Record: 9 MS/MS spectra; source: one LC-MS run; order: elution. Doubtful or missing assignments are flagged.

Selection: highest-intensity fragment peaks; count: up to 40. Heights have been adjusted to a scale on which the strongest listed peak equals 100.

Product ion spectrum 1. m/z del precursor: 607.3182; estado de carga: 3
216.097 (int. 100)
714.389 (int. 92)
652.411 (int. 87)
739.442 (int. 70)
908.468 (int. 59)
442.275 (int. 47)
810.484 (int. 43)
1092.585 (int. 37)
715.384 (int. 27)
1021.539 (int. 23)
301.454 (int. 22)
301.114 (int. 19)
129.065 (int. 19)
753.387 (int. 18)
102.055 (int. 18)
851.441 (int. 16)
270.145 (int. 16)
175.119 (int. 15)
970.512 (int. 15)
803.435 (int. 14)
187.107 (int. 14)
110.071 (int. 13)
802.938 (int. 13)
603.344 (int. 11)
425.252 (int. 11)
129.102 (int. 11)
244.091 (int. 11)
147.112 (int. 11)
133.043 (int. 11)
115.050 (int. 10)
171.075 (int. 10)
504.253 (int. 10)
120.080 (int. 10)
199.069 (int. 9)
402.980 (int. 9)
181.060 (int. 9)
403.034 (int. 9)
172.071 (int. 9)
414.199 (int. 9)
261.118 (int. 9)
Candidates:
#1 TNVN(deam)GGAIALGHPLGGSGAR: probable
Explained intensity: 50%
From protein: Acetyl-CoA acyltransferase 2 (ACAA2, A0A8D0NUH5)
Protein positions: 341-360
Identified fragments:
216.097 (int. 100) (b2)
714.389 (int. 92) (y8)
652.411 (int. 87) (unassigned)
739.442 (int. 70) (unassigned)
908.468 (int. 59) (y10)
442.275 (int. 47) (unassigned)
810.484 (int. 43) (unassigned)
1092.585 (int. 37) (y12)
715.384 (int. 27) (unassigned)
1021.539 (int. 23) (y11)
301.454 (int. 22) (unassigned)
301.114 (int. 19) (int N(deam)GGA)
129.065 (int. 19) (int GA)
753.387 (int. 18) (y17++)
102.055 (int. 18) (unassigned)
851.441 (int. 16) (y9)
270.145 (int. 16) (unassigned)
175.119 (int. 15) (y1)
970.512 (int. 15) (unassigned)
803.435 (int. 14) (y18++ 13C)
187.107 (int. 14) (unassigned)
110.071 (int. 13) (imm(H))
802.938 (int. 13) (y18++)
603.344 (int. 11) (y13++)
425.252 (int. 11) (unassigned)
129.102 (int. 11) (unassigned)
244.091 (int. 11) (unassigned)
147.112 (int. 11) (unassigned)
133.043 (int. 11) (unassigned)
115.050 (int. 10) (int GG)
171.075 (int. 10) (unassigned)
504.253 (int. 10) (y6)
120.080 (int. 10) (unassigned)
199.069 (int. 9) (b2-NH3)
402.980 (int. 9) (unassigned)
181.060 (int. 9) (unassigned)
403.034 (int. 9) (unassigned)
172.071 (int. 9) (unassigned)
414.199 (int. 9) (unassigned)
261.118 (int. 9) (unassigned)

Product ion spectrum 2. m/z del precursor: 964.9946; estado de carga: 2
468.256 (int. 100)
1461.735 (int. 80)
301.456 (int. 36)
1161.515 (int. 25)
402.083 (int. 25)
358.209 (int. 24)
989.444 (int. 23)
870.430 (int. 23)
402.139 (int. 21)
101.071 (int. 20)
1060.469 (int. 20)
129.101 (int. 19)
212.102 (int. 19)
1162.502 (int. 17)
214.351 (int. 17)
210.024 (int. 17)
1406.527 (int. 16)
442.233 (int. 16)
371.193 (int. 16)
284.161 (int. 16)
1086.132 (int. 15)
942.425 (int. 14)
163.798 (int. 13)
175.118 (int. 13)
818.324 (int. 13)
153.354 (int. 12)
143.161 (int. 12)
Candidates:
#1 LEQALLVTASQC(cam)QQPNK picked at isotope +1: probable
Explained intensity: 41%
From protein: Adenylyl cyclase-associated protein 1 isoform X1 (A0A480VA95)
Protein positions: 82-98
Identified fragments:
468.256 (int. 100) (y4-H2O)
1461.735 (int. 80) (unassigned)
301.456 (int. 36) (unassigned)
1161.515 (int. 25) (y10)
402.083 (int. 25) (unassigned)
358.209 (int. 24) (y3)
989.444 (int. 23) (y8)
870.430 (int. 23) (unassigned)
402.139 (int. 21) (unassigned)
101.071 (int. 20) (imm(Q))
1060.469 (int. 20) (y9)
129.101 (int. 19) (y1-H2O)
212.102 (int. 19) (unassigned)
1162.502 (int. 17) (unassigned)
214.351 (int. 17) (unassigned)
210.024 (int. 17) (unassigned)
1406.527 (int. 16) (unassigned)
442.233 (int. 16) (b4)
371.193 (int. 16) (b3)
284.161 (int. 16) (unassigned)
1086.132 (int. 15) (unassigned)
942.425 (int. 14) (unassigned)
163.798 (int. 13) (unassigned)
175.118 (int. 13) (unassigned)
818.324 (int. 13) (unassigned)
153.354 (int. 12) (unassigned)
143.161 (int. 12) (unassigned)

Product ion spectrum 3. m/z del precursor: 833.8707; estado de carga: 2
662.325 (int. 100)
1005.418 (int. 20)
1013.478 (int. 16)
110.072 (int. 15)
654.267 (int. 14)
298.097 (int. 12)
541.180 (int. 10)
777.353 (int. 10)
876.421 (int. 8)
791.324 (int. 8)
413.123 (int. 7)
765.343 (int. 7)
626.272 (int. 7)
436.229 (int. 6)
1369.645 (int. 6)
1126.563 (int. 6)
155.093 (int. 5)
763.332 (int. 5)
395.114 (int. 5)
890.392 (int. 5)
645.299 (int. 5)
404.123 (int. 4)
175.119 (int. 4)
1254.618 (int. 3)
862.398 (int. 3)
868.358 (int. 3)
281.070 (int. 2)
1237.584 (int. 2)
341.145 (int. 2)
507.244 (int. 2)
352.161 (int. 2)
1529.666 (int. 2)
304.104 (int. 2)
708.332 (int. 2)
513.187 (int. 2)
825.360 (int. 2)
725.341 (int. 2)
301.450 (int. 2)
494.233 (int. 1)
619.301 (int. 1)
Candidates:
#1 HC(cam)DQLHVDPENFR: confident
Explained intensity: 95%
Identified fragments:
662.325 (int. 100) (y5)
1005.418 (int. 20) (b8)
1013.478 (int. 16) (y8)
110.072 (int. 15) (imm(H))
654.267 (int. 14) (b5)
298.097 (int. 12) (b2)
541.180 (int. 10) (b4)
777.353 (int. 10) (y6)
876.421 (int. 8) (y7)
791.324 (int. 8) (b6)
413.123 (int. 7) (b3)
765.343 (int. 7) (y12++)
626.272 (int. 7) (a5)
436.229 (int. 6) (y3)
1369.645 (int. 6) (y11)
1126.563 (int. 6) (y9)
155.093 (int. 5) (unassigned)
763.332 (int. 5) (a6)
395.114 (int. 5) (b3-H2O)
890.392 (int. 5) (b7)
645.299 (int. 5) (y5-NH3)
404.123 (int. 4) (int C(cam)DQ)
175.119 (int. 4) (y1)
1254.618 (int. 3) (y10)
862.398 (int. 3) (a7)
868.358 (int. 3) (unassigned)
281.070 (int. 2) (unassigned)
1237.584 (int. 2) (y10-NH3)
341.145 (int. 2) (int PEN)
507.244 (int. 2) (y8++)
352.161 (int. 2) (int HVD)
1529.666 (int. 2) (y12)
304.104 (int. 2) (unassigned)
708.332 (int. 2) (unassigned)
513.187 (int. 2) (a4)
825.360 (int. 2) (precursor-NH3++)
725.341 (int. 2) (unassigned)
301.450 (int. 2) (unassigned)
494.233 (int. 1) (int DQLH)
619.301 (int. 1) (y10-NH3++)

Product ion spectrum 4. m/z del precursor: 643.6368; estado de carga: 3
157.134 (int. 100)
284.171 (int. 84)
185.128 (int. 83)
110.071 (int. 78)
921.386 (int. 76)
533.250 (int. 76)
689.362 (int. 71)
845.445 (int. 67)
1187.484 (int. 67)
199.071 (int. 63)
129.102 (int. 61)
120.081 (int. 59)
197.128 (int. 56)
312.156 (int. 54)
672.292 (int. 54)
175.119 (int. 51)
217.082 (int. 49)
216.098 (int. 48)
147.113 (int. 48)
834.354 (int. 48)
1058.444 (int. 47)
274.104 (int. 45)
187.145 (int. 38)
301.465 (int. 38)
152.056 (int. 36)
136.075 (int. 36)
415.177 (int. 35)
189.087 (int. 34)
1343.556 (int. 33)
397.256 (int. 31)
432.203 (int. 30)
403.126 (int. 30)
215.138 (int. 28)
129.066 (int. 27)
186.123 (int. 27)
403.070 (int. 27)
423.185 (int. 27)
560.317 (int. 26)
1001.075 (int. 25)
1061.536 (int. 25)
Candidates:
#1 IAADTLGVEHSWDTPC(cam)R picked at isotope +1: confident
Explained intensity: 52%
Identified fragments:
157.134 (int. 100) (a2)
284.171 (int. 84) (unassigned)
185.128 (int. 83) (b2)
110.071 (int. 78) (imm(H))
921.386 (int. 76) (y7)
533.250 (int. 76) (y4)
689.362 (int. 71) (unassigned)
845.445 (int. 67) (unassigned)
1187.484 (int. 67) (y9)
199.071 (int. 63) (int DT-H2O)
129.102 (int. 61) (unassigned)
120.081 (int. 59) (unassigned)
197.128 (int. 56) (int TL-H2O)
312.156 (int. 54) (unassigned)
672.292 (int. 54) (y11++)
175.119 (int. 51) (y1)
217.082 (int. 49) (int DT)
216.098 (int. 48) (unassigned)
147.113 (int. 48) (unassigned)
834.354 (int. 48) (y6)
1058.444 (int. 47) (y8)
274.104 (int. 45) (unassigned)
187.145 (int. 38) (int TL-CO)
301.465 (int. 38) (unassigned)
152.056 (int. 36) (unassigned)
136.075 (int. 36) (unassigned)
415.177 (int. 35) (y3-NH3)
189.087 (int. 34) (int DT-CO)
1343.556 (int. 33) (unassigned)
397.256 (int. 31) (unassigned)
432.203 (int. 30) (y3)
403.126 (int. 30) (unassigned)
215.138 (int. 28) (int TL)
129.066 (int. 27) (unassigned)
186.123 (int. 27) (unassigned)
403.070 (int. 27) (unassigned)
423.185 (int. 27) (unassigned)
560.317 (int. 26) (unassigned)
1001.075 (int. 25) (unassigned)
1061.536 (int. 25) (unassigned)

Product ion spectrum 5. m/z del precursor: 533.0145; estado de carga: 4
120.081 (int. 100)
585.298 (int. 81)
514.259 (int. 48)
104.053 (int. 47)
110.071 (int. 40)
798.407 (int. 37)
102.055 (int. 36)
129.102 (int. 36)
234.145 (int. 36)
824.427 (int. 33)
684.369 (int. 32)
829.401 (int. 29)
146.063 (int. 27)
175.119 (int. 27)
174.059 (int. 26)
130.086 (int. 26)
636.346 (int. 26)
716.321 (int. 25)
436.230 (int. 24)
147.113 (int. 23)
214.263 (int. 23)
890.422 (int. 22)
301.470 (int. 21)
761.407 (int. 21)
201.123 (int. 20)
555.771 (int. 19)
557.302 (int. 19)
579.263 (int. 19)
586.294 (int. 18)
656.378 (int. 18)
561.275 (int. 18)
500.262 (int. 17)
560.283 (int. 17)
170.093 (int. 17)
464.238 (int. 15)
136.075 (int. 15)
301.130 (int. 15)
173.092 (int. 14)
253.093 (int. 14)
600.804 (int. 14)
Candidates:
#1 ERVEAVNMAEGIIHDTESK picked at isotope +1: confident
Explained intensity: 55%
Identified fragments:
120.081 (int. 100) (unassigned)
585.298 (int. 81) (b5)
514.259 (int. 48) (b4)
104.053 (int. 47) (imm(M))
110.071 (int. 40) (imm(H))
798.407 (int. 37) (b7)
102.055 (int. 36) (a1)
129.102 (int. 36) (y1-H2O)
234.145 (int. 36) (y2)
824.427 (int. 33) (unassigned)
684.369 (int. 32) (b6)
829.401 (int. 29) (y7)
146.063 (int. 27) (unassigned)
175.119 (int. 27) (unassigned)
174.059 (int. 26) (unassigned)
130.086 (int. 26) (y1-NH3)
636.346 (int. 26) (unassigned)
716.321 (int. 25) (y6)
436.230 (int. 24) (unassigned)
147.113 (int. 23) (y1)
214.263 (int. 23) (unassigned)
890.422 (int. 22) (unassigned)
301.470 (int. 21) (unassigned)
761.407 (int. 21) (unassigned)
201.123 (int. 20) (unassigned)
555.771 (int. 19) (y10-H2O++)
557.302 (int. 19) (a5)
579.263 (int. 19) (y5)
586.294 (int. 18) (unassigned)
656.378 (int. 18) (unassigned)
561.275 (int. 18) (unassigned)
500.262 (int. 17) (y9++)
560.283 (int. 17) (unassigned)
170.093 (int. 17) (unassigned)
464.238 (int. 15) (y4)
136.075 (int. 15) (unassigned)
301.130 (int. 15) (unassigned)
173.092 (int. 14) (y3-H2O++)
253.093 (int. 14) (int HD)
600.804 (int. 14) (unassigned)

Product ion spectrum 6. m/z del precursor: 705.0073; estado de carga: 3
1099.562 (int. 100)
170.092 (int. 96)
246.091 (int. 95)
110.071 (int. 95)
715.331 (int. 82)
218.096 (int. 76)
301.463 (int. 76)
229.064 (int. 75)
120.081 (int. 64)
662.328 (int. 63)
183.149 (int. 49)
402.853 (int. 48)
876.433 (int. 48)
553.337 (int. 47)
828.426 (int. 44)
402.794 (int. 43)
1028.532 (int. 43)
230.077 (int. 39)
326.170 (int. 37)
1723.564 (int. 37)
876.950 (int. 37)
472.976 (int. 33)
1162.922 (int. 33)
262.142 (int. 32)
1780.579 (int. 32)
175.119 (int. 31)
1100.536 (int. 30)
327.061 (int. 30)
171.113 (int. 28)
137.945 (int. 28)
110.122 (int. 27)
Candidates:
#1 NMDPLNDNVASLLHQSTDK picked at isotope +1: probable
Explained intensity: 50%
From protein: Myosin heavy chain 14 (MYH14, A0A8D1YSS1)
Protein positions: 623-641
Identified fragments:
1099.562 (int. 100) (y10)
170.092 (int. 96) (unassigned)
246.091 (int. 95) (b2)
110.071 (int. 95) (imm(H))
715.331 (int. 82) (y6)
218.096 (int. 76) (a2)
301.463 (int. 76) (unassigned)
229.064 (int. 75) (b2-NH3)
120.081 (int. 64) (unassigned)
662.328 (int. 63) (unassigned)
183.149 (int. 49) (unassigned)
402.853 (int. 48) (unassigned)
876.433 (int. 48) (y16++)
553.337 (int. 47) (unassigned)
828.426 (int. 44) (y7)
402.794 (int. 43) (unassigned)
1028.532 (int. 43) (y9)
230.077 (int. 39) (int ND)
326.170 (int. 37) (int DPL)
1723.564 (int. 37) (unassigned)
876.950 (int. 37) (unassigned)
472.976 (int. 33) (unassigned)
1162.922 (int. 33) (unassigned)
262.142 (int. 32) (y2)
1780.579 (int. 32) (unassigned)
175.119 (int. 31) (unassigned)
1100.536 (int. 30) (unassigned)
327.061 (int. 30) (unassigned)
171.113 (int. 28) (int VA)
137.945 (int. 28) (unassigned)
110.122 (int. 27) (unassigned)

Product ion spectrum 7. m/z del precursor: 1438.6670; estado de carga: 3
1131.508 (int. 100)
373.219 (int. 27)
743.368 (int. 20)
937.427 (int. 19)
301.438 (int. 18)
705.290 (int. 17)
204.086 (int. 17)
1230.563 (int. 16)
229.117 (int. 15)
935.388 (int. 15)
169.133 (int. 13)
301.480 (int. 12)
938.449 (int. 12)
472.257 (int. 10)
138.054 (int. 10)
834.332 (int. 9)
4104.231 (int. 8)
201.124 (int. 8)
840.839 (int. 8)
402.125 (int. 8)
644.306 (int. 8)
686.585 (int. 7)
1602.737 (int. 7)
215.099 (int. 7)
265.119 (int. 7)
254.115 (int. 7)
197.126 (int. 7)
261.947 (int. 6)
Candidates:
#1 VEYTPYEEGLHSVDVTYDGSPVPSSPFQVPVTEGC(cam)DPTR picked at isotope +3: possible
Identified fragments:
1131.508 (int. 100) (y10)
373.219 (int. 27) (y3)
743.368 (int. 20) (unassigned)
937.427 (int. 19) (y17++)
301.438 (int. 18) (unassigned)
705.290 (int. 17) (y6)
204.086 (int. 17) (unassigned)
1230.563 (int. 16) (y11)
229.117 (int. 15) (b2)
935.388 (int. 15) (y8)
169.133 (int. 13) (int PV-CO)
301.480 (int. 12) (unassigned)
938.449 (int. 12) (unassigned)
472.257 (int. 10) (unassigned)
138.054 (int. 10) (unassigned)
834.332 (int. 9) (y7)
4104.231 (int. 8) (unassigned)
201.124 (int. 8) (a2)
840.839 (int. 8) (unassigned)
402.125 (int. 8) (unassigned)
644.306 (int. 8) (unassigned)
686.585 (int. 7) (unassigned)
1602.737 (int. 7) (y14)
215.099 (int. 7) (int VD)
265.119 (int. 7) (unassigned)
254.115 (int. 7) (unassigned)
197.126 (int. 7) (int PV)
261.947 (int. 6) (unassigned)

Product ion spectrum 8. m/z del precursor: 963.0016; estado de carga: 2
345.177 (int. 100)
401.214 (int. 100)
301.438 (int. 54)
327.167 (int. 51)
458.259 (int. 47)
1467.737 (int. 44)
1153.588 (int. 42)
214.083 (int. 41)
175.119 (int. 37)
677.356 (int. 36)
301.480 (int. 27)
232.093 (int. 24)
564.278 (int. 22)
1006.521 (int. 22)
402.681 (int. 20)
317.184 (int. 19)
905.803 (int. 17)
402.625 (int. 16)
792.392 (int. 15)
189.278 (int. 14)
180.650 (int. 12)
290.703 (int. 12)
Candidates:
#1 (carb)-STLINSLFLTDLYPER: probable
Explained intensity: 78%
Identified fragments:
345.177 (int. 100) (b3)
401.214 (int. 100) (y3)
301.438 (int. 54) (unassigned)
327.167 (int. 51) (b3-H2O)
458.259 (int. 47) (b4)
1467.737 (int. 44) (y12)
1153.588 (int. 42) (y9)
214.083 (int. 41) (b2-H2O)
175.119 (int. 37) (y1)
677.356 (int. 36) (y5)
301.480 (int. 27) (unassigned)
232.093 (int. 24) (b2)
564.278 (int. 22) (y4)
1006.521 (int. 22) (y8)
402.681 (int. 20) (unassigned)
317.184 (int. 19) (a3)
905.803 (int. 17) (unassigned)
402.625 (int. 16) (unassigned)
792.392 (int. 15) (y6)
189.278 (int. 14) (unassigned)
180.650 (int. 12) (unassigned)
290.703 (int. 12) (unassigned)

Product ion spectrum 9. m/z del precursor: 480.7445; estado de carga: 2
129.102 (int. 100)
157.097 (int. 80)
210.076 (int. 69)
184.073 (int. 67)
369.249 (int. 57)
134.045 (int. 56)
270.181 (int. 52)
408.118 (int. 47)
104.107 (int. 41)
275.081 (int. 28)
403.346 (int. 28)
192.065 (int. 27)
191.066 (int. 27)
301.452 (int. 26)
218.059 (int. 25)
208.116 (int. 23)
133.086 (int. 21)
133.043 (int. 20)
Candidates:
#1 (carb)-ILVALC(cam)GGD: probable
Explained intensity: 62%
From protein: Annexin A1 (ANXA1, P19619)
Protein positions: 338-346
Identified fragments:
129.102 (int. 100) (a1)
157.097 (int. 80) (b1)
210.076 (int. 69) (unassigned)
184.073 (int. 67) (unassigned)
369.249 (int. 57) (b3)
134.045 (int. 56) (y1)
270.181 (int. 52) (b2)
408.118 (int. 47) (y4)
104.107 (int. 41) (unassigned)
275.081 (int. 28) (int C(cam)GG)
403.346 (int. 28) (unassigned)
192.065 (int. 27) (unassigned)
191.066 (int. 27) (y2)
301.452 (int. 26) (unassigned)
218.059 (int. 25) (int C(cam)G)
208.116 (int. 23) (unassigned)
133.086 (int. 21) (unassigned)
133.043 (int. 20) (imm(C(cam)))

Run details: The sample was sourced from Sus scrofa domesticus. Digested with trypsin. Precursors were fragmented using HCD; instrument: Q Exactive HF.